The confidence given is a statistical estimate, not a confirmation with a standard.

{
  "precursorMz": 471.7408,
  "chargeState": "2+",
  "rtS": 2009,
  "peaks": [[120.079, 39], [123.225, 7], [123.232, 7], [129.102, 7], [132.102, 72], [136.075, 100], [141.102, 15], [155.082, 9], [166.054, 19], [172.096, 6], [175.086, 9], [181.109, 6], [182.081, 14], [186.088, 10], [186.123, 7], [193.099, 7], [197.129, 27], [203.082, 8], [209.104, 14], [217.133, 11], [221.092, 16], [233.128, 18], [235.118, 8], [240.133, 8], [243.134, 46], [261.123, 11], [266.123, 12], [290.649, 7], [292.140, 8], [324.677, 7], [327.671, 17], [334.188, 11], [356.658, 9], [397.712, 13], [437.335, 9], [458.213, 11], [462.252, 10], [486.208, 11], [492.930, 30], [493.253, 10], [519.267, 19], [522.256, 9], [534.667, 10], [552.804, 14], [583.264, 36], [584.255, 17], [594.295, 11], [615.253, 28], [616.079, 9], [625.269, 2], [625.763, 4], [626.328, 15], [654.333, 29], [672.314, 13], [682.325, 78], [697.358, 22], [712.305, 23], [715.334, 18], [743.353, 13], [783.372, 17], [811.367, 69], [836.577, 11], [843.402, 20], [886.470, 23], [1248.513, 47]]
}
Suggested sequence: VPHGAGYEL
ID confidence: high
Elemental formula: C43H63N11O13; Monoisotopic mass: 941.4607 Da; Error: +6.7 ppm; Source protein: Isochorismatase domain-containing protein 1 (ISOC1, Q96CN7); Organism: Homo sapiens; Observed mass: 941.467 Da
What each peak is:
132.102 y1
843.402 y8
197.129 b2
334.188 b3
462.252 b5
519.267 b6
682.325 b7
811.367 b8
243.134 y2-H2O
654.333 a7
186.088 int. GAG
266.123 int. HGA
292.140 int. PHG
583.264 int. PHGAGY
136.075 Y immonium

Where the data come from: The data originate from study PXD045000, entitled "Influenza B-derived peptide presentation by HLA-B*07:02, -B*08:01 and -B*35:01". The biological source of the sample is Homo sapiens. Experimental condition: strain: C1R.B*35:01; material: B-lymphoblastoid cells; genotype: transfected with HLA-B*35:01; treatment: uninfected; extract: HLA class I peptides immunopurified with W6/32 antibody; fraction: pool 4. Keep in mind that nobody digested this sample with a protease before measuring it. Spectra were acquired on Q Exactive.